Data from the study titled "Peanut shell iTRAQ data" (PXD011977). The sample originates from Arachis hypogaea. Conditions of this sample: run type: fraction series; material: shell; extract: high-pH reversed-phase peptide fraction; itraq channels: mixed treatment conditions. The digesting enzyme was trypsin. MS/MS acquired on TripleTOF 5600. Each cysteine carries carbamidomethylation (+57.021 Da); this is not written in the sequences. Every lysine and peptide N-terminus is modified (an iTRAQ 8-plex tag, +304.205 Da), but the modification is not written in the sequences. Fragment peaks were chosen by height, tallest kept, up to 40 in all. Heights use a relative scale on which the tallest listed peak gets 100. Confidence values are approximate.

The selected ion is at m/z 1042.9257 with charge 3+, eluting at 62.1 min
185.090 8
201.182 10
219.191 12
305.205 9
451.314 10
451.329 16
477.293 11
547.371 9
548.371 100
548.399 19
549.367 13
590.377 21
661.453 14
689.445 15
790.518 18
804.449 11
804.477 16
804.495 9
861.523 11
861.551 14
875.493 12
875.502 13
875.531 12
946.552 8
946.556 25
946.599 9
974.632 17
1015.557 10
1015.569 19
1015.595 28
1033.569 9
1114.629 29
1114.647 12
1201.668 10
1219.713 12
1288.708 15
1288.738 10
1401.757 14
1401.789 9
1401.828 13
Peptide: TALVDAASVSSLMTTTEAVIAELPK (very strong)
Molecular formula: C123[13C]14H236N32[15N]2O45S; Precursor mass error: +6.3 ppm; Intensity explained: 49%; Measured neutral mass: 3125.755 Da
Explained peaks: [(451.31, "y1"), (548.37, "y2"), (661.45, "y3"), (861.52, "y5"), (974.63, "y6"), (477.29, "b2"), (590.38, "b3"), (689.45, "b4"), (804.48, "b5"), (875.50, "b6"), (946.55, "b7"), (1033.57, "b8"), (1015.57, "b8-H2O"), (1114.65, "b9-H2O"), (1201.67, "b10-H2O"), (1288.71, "b11-H2O"), (1401.79, "b12-H2O")]